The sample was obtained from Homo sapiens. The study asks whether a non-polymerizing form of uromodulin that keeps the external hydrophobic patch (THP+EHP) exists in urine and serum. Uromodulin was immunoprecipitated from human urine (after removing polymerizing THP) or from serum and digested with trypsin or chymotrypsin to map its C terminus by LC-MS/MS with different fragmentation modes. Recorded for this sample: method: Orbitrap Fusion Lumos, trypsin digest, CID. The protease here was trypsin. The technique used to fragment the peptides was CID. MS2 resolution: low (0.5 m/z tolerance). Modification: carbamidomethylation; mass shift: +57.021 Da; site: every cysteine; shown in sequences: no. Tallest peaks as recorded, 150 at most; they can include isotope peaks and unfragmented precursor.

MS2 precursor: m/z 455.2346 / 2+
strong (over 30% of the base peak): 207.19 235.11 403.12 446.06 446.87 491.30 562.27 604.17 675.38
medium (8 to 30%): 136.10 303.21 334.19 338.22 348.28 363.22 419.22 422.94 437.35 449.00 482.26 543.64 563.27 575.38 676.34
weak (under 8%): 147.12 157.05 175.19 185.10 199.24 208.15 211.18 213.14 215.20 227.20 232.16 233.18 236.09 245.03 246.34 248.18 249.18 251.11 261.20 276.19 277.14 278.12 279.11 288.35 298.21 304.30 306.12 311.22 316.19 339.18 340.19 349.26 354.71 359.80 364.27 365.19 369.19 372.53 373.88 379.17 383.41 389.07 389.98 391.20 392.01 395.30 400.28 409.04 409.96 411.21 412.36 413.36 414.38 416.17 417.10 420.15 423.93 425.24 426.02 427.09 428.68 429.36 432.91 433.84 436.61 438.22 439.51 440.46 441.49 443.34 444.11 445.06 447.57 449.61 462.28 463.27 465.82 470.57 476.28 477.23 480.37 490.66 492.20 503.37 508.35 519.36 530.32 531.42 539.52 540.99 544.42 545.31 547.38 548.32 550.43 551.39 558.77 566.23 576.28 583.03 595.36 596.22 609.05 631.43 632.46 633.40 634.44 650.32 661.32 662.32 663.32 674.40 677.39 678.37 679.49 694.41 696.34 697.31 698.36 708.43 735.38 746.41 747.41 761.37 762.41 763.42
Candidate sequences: {"YALAQMGR": "firm, 99%"}
PTMs: none
Calculated monoisotopic mass: 908.4538 Da
Error: +0.9 ppm
Bond coverage: 7 of 7
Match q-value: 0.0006
Neutral mass: 908.455 Da
Termini: one end was not made by the enzyme
Order not shown by the fragments: none
Peak annotations:
m/z 175.19: y1
m/z 207.19: a2
m/z 232.16: y2
m/z 235.11: b2
m/z 338.22: y6++
m/z 348.28: b3
m/z 363.22: y3
m/z 364.27: y3 13C
m/z 419.22: b4
m/z 420.15: b4 13C
m/z 446.06: parent-H2O++
m/z 491.30: y4
m/z 492.20: y4 13C
m/z 530.32: b5-NH3
m/z 547.38: b5
m/z 548.32: b5 13C
m/z 562.27: y5
m/z 563.27: y5 13C
m/z 675.38: y6
m/z 676.34: y6 13C
m/z 678.37: b6
m/z 679.49: b6 13C
m/z 746.41: y7
m/z 747.41: y7 13C